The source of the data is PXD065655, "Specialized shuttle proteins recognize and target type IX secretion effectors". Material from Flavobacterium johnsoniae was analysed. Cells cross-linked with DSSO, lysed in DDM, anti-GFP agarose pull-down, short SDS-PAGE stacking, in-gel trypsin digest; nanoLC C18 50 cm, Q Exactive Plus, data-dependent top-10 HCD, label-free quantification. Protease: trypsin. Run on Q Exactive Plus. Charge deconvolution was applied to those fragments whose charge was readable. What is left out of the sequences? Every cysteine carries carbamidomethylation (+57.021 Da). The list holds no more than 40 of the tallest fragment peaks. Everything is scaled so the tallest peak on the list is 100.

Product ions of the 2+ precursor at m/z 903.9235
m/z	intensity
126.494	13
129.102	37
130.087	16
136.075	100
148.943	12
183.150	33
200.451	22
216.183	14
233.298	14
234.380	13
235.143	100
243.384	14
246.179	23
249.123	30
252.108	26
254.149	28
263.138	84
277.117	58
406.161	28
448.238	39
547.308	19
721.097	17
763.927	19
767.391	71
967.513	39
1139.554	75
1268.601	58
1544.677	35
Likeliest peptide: VYFEEGDSLGYVSDVK
Probability correct: 0.99
Mods: none | Formula: C82H119N17O29 | Mass error: -1.9 ppm | Intensity explained: 75% | Protein's organism: Flavobacterium johnsoniae | Precursor neutral mass: 1805.832 Da
Assigned peaks:
mz,ion
129.102,y1-H2O
130.087,y1-NH3
136.075,immonium Y
235.143,a2
246.179,y2
249.123,int. FE-CO
263.138,b2
277.117,int. FE
406.161,int. FEE
448.238,y4
547.308,y5
767.391,y7
967.513,y9
1139.554,y11
1268.601,y12